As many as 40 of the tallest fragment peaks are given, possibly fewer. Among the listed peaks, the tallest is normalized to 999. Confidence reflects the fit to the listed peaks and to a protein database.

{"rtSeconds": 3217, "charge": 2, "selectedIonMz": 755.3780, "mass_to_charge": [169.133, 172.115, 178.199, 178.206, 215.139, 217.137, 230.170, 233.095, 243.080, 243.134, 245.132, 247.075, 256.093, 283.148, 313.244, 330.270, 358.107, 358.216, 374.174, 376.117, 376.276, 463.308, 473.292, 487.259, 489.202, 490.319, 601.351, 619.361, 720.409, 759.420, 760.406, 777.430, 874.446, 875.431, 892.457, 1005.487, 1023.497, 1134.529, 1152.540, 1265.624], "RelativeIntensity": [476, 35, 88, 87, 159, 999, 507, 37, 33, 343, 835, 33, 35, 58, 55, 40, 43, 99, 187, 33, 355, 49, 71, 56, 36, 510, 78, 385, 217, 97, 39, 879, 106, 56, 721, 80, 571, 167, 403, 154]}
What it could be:
1) LMIEMDGTENK[TMT6plex]	0.99
Modified residues: a TMT 6/10/11-plex tag on K11
Molecular formula: C60[13C]4H109N14[15N]O22S2
Theoretical neutral mass: 1508.7418 Da
Error: -0.2 ppm
Explained intensity: 89%
Backbone bonds with an ion: 9 of 10
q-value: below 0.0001
Precursor neutral mass: 1508.741 Da
Fragment annotation:
- y1 +K[TMT6plex], 376.276
- y2 +N, 490.319
- y3 +E, 619.361
- y4 +T, 720.409
- y5 +G, 777.430
- y6 +D, 892.457
- y7 +M, 1023.497
- y8 +E, 1152.540
- y9 +I, 1265.624
- b2 +LM, 245.132
- b3 +I, 358.216
- b4 +E, 487.259
- y2-NH3, 473.292
- y3-H2O, 601.351
- y5-H2O, 759.420
- y5-NH3, 760.406
- y6-H2O, 874.446
- y6-NH3, 875.431
- y7-H2O, 1005.487
- y8-H2O, 1134.529
- a2, 217.137
- internal IE-CO, 215.139
- internal IE, 243.134
- internal MD, 247.075
- internal EMD-H2O, 358.107
- internal MIE, 374.174
- internal EMD, 376.117
- internal IEMD, 489.202
- whole tag, 230.170

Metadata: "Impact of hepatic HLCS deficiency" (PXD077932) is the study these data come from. The material is from Mus musculus. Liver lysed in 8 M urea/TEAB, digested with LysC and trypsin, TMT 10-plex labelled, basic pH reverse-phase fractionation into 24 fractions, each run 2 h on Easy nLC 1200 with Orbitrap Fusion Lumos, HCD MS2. Cleavage enzyme: trypsin. Data were collected with HCD fragmentation on Orbitrap Fusion Lumos.